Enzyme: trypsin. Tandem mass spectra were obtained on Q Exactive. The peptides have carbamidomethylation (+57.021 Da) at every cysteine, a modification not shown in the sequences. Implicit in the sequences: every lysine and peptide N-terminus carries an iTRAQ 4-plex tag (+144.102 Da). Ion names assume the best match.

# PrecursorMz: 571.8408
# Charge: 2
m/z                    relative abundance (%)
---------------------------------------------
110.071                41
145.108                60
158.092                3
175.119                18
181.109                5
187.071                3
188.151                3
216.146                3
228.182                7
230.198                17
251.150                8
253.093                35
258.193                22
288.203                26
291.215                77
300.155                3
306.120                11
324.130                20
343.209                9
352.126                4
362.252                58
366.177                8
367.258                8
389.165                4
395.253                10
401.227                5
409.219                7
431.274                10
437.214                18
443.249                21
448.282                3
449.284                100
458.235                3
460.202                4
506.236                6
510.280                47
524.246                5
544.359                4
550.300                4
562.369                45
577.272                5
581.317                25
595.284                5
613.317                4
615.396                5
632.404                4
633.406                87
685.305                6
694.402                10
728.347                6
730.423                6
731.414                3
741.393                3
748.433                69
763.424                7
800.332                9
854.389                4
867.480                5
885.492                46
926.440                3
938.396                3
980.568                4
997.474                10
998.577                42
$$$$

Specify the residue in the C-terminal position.
K, that is, lysine.

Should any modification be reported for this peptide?
No, none.

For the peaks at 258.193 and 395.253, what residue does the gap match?
The spacing comes out at 137.060. That corresponds to histidine (H), residue mass 137.059.

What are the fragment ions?
mz,ion
291.215,y(1) +K
362.252,y(2) +A
449.284,y(3) +S
562.369,y(4) +L
633.406,y(5) +A
748.433,y(6) +D
885.492,y(7) +H
443.249,y(7)++
258.193,b(1) +L
395.253,b(2) +H
510.280,b(3) +D
581.317,b(4) +A
694.402,b(5) +L
431.274,y(3)-H2O
544.359,y(4)-H2O
615.396,y(5)-H2O
730.423,y(6)-H2O
867.480,y(7)-H2O
763.424,b(6)-H2O
230.198,a(1)
367.258,a(2)
187.071,internal-DA
253.093,internal-HD
300.155,internal-DAL
324.130,internal-HDA
437.214,internal-HDAL
110.071,imm. H
145.108,tag ion

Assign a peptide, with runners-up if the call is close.
LHDALSAK
Estimated confidence: very strong, 99%